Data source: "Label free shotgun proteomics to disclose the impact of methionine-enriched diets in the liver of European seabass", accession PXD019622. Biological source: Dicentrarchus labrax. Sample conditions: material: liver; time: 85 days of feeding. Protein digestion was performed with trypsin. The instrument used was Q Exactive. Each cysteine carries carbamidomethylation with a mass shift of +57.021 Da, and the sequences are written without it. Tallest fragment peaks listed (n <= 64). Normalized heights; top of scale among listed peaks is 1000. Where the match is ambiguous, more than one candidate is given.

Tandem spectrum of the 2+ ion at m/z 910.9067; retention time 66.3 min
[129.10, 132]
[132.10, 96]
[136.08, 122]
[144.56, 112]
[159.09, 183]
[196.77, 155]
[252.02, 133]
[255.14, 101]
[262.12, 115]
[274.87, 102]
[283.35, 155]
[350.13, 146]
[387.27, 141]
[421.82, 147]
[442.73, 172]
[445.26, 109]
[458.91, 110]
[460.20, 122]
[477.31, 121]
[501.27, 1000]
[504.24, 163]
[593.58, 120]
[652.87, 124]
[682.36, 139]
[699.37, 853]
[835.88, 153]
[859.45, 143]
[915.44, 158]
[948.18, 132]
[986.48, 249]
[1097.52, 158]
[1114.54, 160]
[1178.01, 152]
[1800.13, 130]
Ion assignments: 501.27 = y4; 699.37 = y6; 915.44 = y8; 986.48 = y9; 1114.54 = y10; 350.13 = b3; 129.10 = y1-H2O; 1097.52 = y10-NH3; 262.12 = internal FN; 159.09 = immonium W
Ranking:
- SDFNGWQATDPTPQEK | 0.90
Mods: none
Molecular formula: C79H113N21O29
Monoisotopic mass: 1819.8013 Da
Error: -1.4 ppm
Backbone bonds with an ion: 6 of 15
Measured neutral mass: 1819.799 Da
Residues the ladder does not order: S1-F3, N4-W6, T9-D10, P11-T12, P13-K16